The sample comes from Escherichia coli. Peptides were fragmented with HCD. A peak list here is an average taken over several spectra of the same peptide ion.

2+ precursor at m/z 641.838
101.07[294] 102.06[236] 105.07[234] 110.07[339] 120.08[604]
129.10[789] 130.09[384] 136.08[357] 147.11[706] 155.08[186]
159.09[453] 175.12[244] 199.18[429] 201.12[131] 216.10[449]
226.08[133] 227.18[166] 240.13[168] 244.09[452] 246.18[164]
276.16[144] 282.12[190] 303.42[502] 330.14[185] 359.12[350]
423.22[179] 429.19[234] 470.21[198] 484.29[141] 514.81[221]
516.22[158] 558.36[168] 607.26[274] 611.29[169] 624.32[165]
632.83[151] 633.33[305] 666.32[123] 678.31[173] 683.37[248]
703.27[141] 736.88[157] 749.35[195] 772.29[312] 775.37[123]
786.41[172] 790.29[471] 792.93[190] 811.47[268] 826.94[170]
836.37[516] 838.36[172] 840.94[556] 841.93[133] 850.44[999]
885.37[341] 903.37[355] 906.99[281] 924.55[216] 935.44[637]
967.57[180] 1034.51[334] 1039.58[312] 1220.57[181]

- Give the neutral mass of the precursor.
  Neutral mass = 2 × (m/z − 1.00728) = 1281.661 Da.

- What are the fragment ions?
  [(102.06, "immonium E"), (120.08, "immonium F"), (129.10, "y1-H2O+"), (130.09, "y1-NH3+"), (147.11, "y1+"), (216.10, "a2+"), (226.08, "b2-H2O+"), (244.09, "b2+"), (276.16, "y2+"), (359.12, "b3+"), (423.22, "y3+"), (632.83, "precursor-H2O++"), (633.33, "precursor-NH3++"), (683.37, "y5+"), (811.47, "y6+"), (924.55, "y7+"), (1039.58, "y8+")]

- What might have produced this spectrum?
  NEDIKFLFEK 0.99

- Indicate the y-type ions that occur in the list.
  y1, y2, y3, y5, y6, y7 and y8.